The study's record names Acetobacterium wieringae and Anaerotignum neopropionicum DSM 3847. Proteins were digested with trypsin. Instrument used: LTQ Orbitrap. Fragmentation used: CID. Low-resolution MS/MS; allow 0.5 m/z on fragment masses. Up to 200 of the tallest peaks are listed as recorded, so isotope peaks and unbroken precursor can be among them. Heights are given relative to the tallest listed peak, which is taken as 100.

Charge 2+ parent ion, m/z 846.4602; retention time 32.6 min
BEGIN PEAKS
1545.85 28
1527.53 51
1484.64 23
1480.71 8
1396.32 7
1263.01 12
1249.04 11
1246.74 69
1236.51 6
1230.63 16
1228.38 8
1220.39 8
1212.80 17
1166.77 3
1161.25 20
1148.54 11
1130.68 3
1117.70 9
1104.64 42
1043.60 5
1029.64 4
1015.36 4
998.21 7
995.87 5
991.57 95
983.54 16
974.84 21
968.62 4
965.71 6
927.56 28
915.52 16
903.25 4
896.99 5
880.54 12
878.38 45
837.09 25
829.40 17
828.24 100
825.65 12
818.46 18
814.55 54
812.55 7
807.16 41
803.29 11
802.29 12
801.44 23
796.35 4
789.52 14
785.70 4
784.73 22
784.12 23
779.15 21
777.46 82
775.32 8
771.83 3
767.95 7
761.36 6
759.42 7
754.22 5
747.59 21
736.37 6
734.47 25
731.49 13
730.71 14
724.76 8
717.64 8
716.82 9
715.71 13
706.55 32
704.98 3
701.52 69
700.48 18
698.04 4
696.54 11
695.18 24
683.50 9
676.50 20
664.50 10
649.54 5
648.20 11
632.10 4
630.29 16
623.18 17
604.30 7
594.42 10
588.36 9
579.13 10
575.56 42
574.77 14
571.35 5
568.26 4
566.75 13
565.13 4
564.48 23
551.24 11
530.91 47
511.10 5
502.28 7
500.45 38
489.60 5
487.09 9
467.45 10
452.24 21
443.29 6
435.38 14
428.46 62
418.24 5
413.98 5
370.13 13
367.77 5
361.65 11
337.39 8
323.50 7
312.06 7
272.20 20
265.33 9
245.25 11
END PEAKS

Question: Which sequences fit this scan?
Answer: LVAC(+57.02)SGLLTTTM(+15.99)PALK (prob. 99%)

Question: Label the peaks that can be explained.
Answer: 428.46 y4+ | 575.56 y5+ | 676.50 y6+ | 777.46 y7+ | 878.38 y8+ | 991.57 y9+ | 1104.64 y10+ | 704.98 y13++ | 588.36 b6+ | 701.52 b7+ | 814.55 b8+ | 915.52 b9+ | 1117.70 b11+ | 1545.85 b15+ | 759.42 y7-H2O+ | 1230.63 y12-H2O+ | 683.50 b7-H2O+ | 796.35 b8-H2O+ | 1246.74 b12-H2O+

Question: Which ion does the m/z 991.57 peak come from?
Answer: The ion y9+ accounts for m/z 991.57: the last 9 residues (LTTTMPALK), charge 1+.

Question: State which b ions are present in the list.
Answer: b6, b7, b8, b9, b11 and b15.

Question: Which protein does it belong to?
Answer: Corrinoid protein (LNN31_16130, A0ABY6HD80, Acetobacterium wieringae), residues 142 to 157 (not unique: other genes encoding it, 16).